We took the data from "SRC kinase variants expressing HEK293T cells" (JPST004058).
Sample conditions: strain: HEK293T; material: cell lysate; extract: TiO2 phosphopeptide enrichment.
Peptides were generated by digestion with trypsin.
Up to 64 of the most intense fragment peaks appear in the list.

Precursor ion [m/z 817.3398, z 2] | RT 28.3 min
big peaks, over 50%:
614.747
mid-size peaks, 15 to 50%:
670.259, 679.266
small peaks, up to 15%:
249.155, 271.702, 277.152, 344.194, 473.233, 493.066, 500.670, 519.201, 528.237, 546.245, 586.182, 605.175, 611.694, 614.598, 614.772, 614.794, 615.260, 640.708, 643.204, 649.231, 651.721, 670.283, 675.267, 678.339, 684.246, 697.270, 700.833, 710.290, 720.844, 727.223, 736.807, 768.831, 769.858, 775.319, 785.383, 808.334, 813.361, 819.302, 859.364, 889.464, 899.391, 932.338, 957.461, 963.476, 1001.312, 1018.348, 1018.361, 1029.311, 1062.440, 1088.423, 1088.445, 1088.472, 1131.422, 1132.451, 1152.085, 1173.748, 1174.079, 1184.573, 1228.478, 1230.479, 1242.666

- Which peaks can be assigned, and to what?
  y3 +Y[Phospho]RK 546.245, y5 +ND 775.319, y6 +Y[Phospho] 1018.348, y7 +L 1131.422, y8 +P 1228.478, y8^2 614.747, y9^2 +E 679.266, b2 +YL 277.152, b6 859.364, b8 +ND 1088.423, y3-18 528.237, y6-17 1001.312, y6-18^2 500.670, y9-18^2 670.259, a2 249.155, precursor-18^2 808.334

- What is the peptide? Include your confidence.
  {"YLEPLY[Phospho]NDY[Phospho]RK": 0.99}

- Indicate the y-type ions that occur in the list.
  y3, y5, y6, y7, y8 and y9.